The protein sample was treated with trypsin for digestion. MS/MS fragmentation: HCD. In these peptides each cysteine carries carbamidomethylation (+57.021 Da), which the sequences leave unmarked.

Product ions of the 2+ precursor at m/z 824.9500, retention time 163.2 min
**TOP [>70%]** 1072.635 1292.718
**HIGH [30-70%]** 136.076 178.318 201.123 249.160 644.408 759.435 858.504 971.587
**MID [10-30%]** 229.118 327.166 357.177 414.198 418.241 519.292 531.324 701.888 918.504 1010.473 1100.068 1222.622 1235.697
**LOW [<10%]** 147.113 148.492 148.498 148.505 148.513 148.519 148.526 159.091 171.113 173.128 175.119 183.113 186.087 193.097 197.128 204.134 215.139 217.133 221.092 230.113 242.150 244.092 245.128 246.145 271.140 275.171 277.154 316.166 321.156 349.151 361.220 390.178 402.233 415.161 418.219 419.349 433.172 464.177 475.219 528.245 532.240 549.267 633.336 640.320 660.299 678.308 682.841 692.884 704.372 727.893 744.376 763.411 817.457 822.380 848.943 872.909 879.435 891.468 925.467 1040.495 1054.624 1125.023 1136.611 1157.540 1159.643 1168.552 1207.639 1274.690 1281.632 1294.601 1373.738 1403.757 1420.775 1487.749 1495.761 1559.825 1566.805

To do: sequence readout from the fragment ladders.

With a charge of 2+, the precursor at m/z 824.9500 amounts to 1647.885 Da as a neutral molecule.

The y ladder begins at 19.018 (water plus a proton) and is read from the C-terminus:
y1 175.119: +156.101 = R
y3 361.220: +186.101 = tentatively S + V, order unknown
y4 418.241: +57.021 = G
y5 531.324: +113.083 = L/I
y6 644.408: +113.084 = L/I
y7 759.435: +115.027 = D
y8 858.504: +99.069 = V
y9 971.587: +113.083 = L/I
y10 1072.635: +101.048 = T
y11 1235.697: +163.062 = Y
y12 1292.718: +57.021 = G
y13 1420.775: +128.057 = Q
Delta (MH+ - last y): 228.12 = tentatively D + L/I, or E + V, order unknown

b-ion series, N-terminus onward, starting at 1.007 (a proton):
b2 229.118: +228.111 = tentatively D + L/I, or E + V, or M + P, order unknown
b3 357.177: +128.059 = Q
b4 414.198: +57.021 = G
b6 678.308: +264.110 = tentatively T + Y, order unknown

Reading, N- to C-terminus: {228.111}QGYTLVDLLG{186.101}R (unresolved stretches are given as masses). Any L could be I.

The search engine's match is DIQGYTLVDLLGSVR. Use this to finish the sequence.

DI weighs 228.111, for the gap of 228.111.
SV weighs 186.100, for the gap of 186.101.
The whole peptide comes to 1647.883 Da, against 1647.885 measured.

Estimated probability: 99%
Annotated peaks: 175.12 = y1 +R | 361.22 = y3 +SV | 418.24 = y4 +G | 531.32 = y5 +L | 644.41 = y6 +L | 759.44 = y7 +D | 858.50 = y8 +V | 971.59 = y9 +L | 1072.64 = y10 +T | 1235.70 = y11 +Y | 1292.72 = y12 +G | 1420.78 = y13 +Q | 229.12 = b2 +DI | 357.18 = b3 +Q | 414.20 = b4 +G | 678.31 = b6 +YT | 1054.62 = y10-H2O | 1403.76 = y13-NH3 | 701.89 = y13-H2O²⁺ | 660.30 = b6-H2O | 201.12 = a2 | 171.11 = internal-LG | 186.09 = internal-QG | 193.10 = internal-GY-CO | 197.13 = internal-TL-H2O | 215.14 = internal-TL | 221.09 = internal-GY | 242.15 = internal-IQ | 349.15 = internal-QGY | 136.08 = imm. Y